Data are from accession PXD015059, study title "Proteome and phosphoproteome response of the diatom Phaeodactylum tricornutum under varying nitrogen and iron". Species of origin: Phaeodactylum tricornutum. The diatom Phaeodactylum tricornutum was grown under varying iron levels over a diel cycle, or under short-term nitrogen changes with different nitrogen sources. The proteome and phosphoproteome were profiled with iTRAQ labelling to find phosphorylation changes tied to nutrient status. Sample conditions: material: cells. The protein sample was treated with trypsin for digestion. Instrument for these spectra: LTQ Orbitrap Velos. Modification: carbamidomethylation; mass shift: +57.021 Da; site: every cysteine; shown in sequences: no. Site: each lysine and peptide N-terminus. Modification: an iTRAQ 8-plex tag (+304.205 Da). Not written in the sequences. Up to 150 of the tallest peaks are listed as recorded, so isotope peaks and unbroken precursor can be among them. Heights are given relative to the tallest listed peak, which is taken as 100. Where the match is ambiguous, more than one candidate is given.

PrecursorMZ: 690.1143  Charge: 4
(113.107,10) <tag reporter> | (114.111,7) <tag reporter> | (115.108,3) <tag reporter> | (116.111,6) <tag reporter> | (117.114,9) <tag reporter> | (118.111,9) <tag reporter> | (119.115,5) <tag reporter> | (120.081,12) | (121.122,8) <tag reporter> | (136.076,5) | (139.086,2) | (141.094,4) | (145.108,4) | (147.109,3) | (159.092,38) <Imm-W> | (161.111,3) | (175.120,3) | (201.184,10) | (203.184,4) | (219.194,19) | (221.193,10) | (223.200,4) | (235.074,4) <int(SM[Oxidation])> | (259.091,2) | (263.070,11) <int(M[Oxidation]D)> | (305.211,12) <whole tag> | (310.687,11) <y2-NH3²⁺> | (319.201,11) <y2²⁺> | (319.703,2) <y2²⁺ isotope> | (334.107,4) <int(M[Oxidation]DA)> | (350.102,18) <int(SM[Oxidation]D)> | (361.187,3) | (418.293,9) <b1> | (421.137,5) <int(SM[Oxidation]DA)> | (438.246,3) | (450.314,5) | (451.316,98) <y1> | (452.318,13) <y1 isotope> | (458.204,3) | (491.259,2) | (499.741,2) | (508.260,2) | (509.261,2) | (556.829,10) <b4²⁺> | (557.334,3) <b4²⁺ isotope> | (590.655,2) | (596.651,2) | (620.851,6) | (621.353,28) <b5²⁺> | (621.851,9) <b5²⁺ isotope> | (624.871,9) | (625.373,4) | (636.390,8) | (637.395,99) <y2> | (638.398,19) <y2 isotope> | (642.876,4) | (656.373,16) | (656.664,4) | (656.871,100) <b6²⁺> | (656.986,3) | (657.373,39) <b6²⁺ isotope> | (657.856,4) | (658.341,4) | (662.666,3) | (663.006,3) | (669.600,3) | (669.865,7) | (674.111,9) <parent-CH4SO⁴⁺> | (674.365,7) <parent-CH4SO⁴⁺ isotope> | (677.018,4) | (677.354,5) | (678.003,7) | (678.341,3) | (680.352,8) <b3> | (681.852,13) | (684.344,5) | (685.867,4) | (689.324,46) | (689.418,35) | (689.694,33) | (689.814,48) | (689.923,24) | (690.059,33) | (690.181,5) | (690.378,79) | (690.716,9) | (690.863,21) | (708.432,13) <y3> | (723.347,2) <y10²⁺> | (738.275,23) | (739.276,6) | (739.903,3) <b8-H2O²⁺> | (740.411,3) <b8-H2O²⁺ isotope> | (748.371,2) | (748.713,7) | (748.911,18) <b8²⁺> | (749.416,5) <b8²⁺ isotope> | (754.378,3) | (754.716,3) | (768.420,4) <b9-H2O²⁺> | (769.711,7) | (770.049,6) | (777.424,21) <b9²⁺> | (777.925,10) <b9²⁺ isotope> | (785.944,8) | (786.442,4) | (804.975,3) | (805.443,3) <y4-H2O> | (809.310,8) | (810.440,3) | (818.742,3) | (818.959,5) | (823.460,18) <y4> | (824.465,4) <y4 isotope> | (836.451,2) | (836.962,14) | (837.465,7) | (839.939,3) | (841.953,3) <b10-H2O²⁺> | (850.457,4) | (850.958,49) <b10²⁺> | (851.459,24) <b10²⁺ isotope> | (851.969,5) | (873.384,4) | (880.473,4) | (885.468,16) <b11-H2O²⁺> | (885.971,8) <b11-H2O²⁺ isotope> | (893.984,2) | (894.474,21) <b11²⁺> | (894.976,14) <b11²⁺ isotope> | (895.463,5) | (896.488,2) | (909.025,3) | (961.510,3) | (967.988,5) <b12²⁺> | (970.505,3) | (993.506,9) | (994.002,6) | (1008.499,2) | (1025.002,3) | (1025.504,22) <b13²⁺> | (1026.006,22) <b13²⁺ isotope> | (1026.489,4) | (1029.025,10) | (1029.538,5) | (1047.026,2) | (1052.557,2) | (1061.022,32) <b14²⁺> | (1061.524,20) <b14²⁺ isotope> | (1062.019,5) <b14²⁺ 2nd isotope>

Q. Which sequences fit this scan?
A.
1. IM[Oxidation]DKEAPSGFSM[Oxidation]DAWK [99%]

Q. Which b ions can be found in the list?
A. b1, b3, b4, b5, b6, b8, b9, b10, b11, b12, b13 and b14.

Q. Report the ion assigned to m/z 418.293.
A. That's b1 at m/z 418.293, in other words the first residue (I), charge 1+.